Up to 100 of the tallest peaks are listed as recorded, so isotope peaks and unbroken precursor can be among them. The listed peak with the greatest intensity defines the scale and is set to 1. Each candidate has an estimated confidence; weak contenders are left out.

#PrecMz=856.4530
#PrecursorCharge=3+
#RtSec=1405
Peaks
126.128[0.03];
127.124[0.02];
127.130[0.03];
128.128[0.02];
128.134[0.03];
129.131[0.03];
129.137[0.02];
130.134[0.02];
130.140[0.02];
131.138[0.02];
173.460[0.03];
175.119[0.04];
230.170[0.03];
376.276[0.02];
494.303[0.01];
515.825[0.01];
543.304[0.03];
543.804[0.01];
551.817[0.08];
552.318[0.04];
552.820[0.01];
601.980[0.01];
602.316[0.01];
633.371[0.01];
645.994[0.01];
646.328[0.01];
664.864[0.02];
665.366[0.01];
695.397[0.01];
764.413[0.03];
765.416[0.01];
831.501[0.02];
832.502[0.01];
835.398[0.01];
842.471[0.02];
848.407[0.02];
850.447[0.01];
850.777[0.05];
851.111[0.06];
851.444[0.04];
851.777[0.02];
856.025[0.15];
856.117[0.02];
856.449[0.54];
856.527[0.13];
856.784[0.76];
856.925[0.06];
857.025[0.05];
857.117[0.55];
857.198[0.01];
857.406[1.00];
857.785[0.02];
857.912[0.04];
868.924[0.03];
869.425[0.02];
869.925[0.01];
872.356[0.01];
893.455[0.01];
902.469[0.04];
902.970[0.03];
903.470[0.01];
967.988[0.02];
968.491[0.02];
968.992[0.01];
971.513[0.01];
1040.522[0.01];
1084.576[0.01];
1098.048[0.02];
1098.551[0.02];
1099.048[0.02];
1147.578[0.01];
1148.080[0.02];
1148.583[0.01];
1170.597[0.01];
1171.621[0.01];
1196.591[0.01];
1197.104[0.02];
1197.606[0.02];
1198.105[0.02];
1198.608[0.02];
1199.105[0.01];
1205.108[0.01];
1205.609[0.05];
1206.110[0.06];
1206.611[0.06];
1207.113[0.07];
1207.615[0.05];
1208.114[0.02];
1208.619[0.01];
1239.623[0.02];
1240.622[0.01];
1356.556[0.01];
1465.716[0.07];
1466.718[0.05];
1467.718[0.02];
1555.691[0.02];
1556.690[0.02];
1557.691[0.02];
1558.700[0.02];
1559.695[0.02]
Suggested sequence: (tmt)-EK(tmt)DRDPEAQFEMPYVVR (99%)
PTMs: a TMT 6/10/11-plex tag on the N-terminus and a TMT 6/10/11-plex tag on K2
Formula: C108[13C]8H181N27[15N]2O34S
Theoretical neutral mass: 2566.3256 Da
Matched intensity: 60%
From protein: Protein arginine N-methyltransferase 5 (PRMT5, O14744)
Location: 489-505
Species: Homo sapiens
Observed mass: 2566.337 Da
Assignments:
  175.12 y1
  633.37 y5
  764.41 y6
  893.46 y7
  1040.52 y8
  1239.62 y10
  1465.72 y12
  868.92 y14++
  831.50 b3
  494.30 b4++
  551.82 b5++
  664.86 b7++
  902.47 b11++
  967.99 b12++
  1098.05 b14++
  1147.58 b15++
  1197.10 b16++
  543.30 b5-NH3++
  850.45 parent-H2O+++
  850.78 parent-NH3+++
  856.45 parent+++
  230.17 tag ion
  126.13 reporter
  127.12 reporter
  127.13 reporter
  128.13 reporter
  128.13 reporter
  129.13 reporter
  129.14 reporter
  130.13 reporter
  130.14 reporter
  131.14 reporter
  543.80 b5-NH3++ M+1
  552.32 b5++ M+1
  552.82 b5++ M+2
  665.37 b7++ M+1
  765.42 y6 M+1
  832.50 b3 M+1
  851.11 parent-NH3+++ M+1
  851.44 parent-NH3+++ M+2
  851.78 parent-NH3+++ M+3
  856.78 parent+++ M+1
  857.12 parent+++ M+2
  869.43 y14++ M+1
  869.93 y14++ M+2
  902.97 b11++ M+1
  903.47 b11++ M+2
  968.49 b12++ M+1
  968.99 b12++ M+2
  1098.55 b14++ M+1
  1099.05 b14++ M+2
  1148.08 b15++ M+1
  1148.58 b15++ M+2
  1197.61 b16++ M+1
  1198.11 b16++ M+2
  1198.61 b16++ M+3
  1240.62 y10 M+1
  1466.72 y12 M+1
  1467.72 y12 M+2

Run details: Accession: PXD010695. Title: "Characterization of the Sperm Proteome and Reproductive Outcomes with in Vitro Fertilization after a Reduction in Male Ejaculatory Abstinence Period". The sample was sourced from Homo sapiens. Sample conditions: material: sperm from semen; clinical group: normal. Digestion was done with trypsin. Instrument: Orbitrap Fusion; fragmentation: HCD.